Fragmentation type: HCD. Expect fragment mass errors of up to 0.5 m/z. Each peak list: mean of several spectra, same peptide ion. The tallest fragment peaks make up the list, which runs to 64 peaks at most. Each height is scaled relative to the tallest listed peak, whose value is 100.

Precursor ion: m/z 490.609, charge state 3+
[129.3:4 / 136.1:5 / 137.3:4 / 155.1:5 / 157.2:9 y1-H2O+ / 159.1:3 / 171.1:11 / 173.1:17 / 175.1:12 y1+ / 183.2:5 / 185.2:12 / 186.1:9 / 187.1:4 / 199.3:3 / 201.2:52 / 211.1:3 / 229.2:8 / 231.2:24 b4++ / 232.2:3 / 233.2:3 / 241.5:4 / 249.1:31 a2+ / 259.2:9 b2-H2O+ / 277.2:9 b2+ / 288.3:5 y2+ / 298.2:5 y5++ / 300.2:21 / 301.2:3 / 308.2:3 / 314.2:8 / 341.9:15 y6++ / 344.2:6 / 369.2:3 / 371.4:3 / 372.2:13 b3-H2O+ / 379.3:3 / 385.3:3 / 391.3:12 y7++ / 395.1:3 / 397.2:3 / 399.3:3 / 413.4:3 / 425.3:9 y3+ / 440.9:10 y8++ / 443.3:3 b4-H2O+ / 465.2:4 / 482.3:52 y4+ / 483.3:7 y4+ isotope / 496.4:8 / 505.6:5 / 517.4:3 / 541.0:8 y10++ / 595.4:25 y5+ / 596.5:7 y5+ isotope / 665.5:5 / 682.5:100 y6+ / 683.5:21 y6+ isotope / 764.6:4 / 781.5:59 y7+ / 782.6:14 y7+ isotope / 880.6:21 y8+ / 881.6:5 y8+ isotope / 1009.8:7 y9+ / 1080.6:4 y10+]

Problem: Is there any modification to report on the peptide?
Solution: No reportable modification.

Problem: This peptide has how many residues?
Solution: 13 residues long.

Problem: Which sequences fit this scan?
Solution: EFIAEVVSIGHLR (99%)

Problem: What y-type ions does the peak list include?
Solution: y1, y2, y3, y4, y5, y6, y7, y8, y9 and y10.

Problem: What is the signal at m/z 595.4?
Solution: m/z 595.4 is y5+: the last 5 residues (IGHLR), charge 1+.

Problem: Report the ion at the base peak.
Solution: m/z 682.5, ion y6+, the last 6 residues (SIGHLR), charge 1+.

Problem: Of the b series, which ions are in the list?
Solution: b2 and b4.